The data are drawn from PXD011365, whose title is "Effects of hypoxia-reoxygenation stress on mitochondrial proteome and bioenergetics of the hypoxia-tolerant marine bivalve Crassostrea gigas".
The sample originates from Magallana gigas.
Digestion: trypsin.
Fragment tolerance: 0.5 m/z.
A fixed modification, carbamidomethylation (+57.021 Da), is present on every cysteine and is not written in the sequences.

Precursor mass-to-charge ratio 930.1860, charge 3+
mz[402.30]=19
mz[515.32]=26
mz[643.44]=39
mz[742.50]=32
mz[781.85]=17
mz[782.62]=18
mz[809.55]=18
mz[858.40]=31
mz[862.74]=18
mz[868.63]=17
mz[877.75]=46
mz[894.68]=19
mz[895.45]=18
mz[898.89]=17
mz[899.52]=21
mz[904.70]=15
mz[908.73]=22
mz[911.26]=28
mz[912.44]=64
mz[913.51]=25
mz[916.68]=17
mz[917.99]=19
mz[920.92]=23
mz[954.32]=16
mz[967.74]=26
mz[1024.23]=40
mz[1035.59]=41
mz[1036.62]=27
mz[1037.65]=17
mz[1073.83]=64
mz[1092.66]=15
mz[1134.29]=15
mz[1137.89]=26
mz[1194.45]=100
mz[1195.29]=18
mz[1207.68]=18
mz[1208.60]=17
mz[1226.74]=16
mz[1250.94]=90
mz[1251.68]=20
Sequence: IIAEDGPIIIGENNIIEELVQIINR 0.90
Mods: none
Matched intensity: 58%
Backbone bonds with an ion: 10 of 24
Neutral mass: 2787.536 Da
Peak assignments: y3 402.30; y4 515.32; y5 643.44; y6 742.50; b15++ 781.85; b8 809.55; y15-H2O++ 868.63; y15++ 877.75; b18++ 967.74; b19++ 1024.23; b10 1035.59; b10 M+1 1036.62; b20++ 1073.83; b11 1092.66; b21++ 1137.89; b22++ 1194.45; y10 1226.74; b23++ 1250.94